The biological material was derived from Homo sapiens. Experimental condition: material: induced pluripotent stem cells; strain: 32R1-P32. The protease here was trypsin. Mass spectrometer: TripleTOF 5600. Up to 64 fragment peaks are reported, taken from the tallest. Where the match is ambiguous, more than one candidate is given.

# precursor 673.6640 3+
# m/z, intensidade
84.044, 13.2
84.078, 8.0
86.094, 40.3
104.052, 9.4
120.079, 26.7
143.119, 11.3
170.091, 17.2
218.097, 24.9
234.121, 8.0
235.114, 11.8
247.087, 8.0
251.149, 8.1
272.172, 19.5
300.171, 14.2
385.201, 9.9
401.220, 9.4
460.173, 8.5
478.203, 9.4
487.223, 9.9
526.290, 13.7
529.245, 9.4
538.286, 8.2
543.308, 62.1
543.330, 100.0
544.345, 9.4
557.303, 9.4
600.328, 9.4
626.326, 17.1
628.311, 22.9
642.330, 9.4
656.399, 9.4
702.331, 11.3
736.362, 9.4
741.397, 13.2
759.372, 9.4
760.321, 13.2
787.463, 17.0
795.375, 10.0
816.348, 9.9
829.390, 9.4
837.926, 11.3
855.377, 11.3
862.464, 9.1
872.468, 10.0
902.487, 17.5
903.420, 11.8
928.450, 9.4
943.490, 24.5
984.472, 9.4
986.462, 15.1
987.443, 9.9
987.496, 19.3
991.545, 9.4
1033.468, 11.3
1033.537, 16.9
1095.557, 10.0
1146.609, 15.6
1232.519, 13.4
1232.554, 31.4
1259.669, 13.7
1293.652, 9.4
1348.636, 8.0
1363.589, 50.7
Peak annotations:
- 543.330: y(5)
- 272.172: y(5)(2+)
- 656.399: y(6)
- 787.463: y(7)
- 902.487: y(8)
- 1033.537: y(9)
- 1146.609: y(10)
- 1259.669: y(11)
- 837.926: y(14)(2+)
- 760.321: b(6)
- 986.462: b(8)
- 1232.554: b(10)
- 1363.589: b(11)
- 526.290: y(5)-17
- 855.377: b(7)-18
- 218.097: a(2)
- 529.245: internal DYHL
- 86.094: L/I immonium
- 104.052: M immonium
Possible sequences:
1. NMVDYHLIMDMIPAISR - 0.99
Chemical formula: C88H143N23O25S3
Error: -4.3 ppm
Share of listed intensity explained: 44%
Bond coverage: 8 of 16
Organism: Homo sapiens
Measured neutral mass: 2017.970 Da
Stretches of unproven order: N1-V3, D4-H6, P13-R17